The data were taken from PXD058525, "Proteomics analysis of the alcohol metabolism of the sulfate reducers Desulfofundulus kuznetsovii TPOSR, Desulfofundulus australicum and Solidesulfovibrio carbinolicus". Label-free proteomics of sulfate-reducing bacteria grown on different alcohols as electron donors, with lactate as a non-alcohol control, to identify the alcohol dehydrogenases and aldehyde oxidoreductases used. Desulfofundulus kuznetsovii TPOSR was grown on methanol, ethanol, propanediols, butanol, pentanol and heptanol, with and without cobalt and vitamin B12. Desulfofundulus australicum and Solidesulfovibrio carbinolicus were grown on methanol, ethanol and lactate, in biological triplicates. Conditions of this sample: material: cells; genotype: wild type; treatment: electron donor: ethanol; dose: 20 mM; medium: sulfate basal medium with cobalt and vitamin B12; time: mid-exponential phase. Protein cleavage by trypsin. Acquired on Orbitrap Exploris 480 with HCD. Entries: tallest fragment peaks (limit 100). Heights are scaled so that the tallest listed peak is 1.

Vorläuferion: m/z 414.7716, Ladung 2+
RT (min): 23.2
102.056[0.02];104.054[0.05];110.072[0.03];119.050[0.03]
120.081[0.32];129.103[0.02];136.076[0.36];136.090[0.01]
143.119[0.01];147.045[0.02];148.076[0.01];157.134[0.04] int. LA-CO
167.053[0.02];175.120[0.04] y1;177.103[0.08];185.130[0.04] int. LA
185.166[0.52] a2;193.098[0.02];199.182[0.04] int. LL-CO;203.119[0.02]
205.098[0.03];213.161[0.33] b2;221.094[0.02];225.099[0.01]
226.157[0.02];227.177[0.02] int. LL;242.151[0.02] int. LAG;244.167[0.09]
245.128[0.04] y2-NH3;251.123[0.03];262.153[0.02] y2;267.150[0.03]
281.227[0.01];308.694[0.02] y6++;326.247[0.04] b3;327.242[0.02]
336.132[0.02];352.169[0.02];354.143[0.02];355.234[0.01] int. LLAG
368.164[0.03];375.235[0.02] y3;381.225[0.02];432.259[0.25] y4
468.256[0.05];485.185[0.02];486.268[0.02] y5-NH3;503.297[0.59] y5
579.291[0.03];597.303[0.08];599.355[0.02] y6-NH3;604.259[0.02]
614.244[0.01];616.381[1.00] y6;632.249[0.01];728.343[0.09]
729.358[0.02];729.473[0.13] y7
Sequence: VLLAGLSR [secure, 99%]
Molecular formula: C37H69N11O10; Mass error: +6.9 ppm; Matched intensity: 65%; Bonds covered: 7 of 7; From protein: Aminotransferase (C3Y92_19395, A0A4P6HPQ9); Observed mass: 827.529 Da; Order not fixed by the main ion series: none
Likely co-fragmented peptide: YGFFMESHPK, 3+, precursor 414.86. Ions: b2 221.09, y2 244.17, b3 368.16, y3 381.23, y4 468.26, y5 597.30, y6 728.34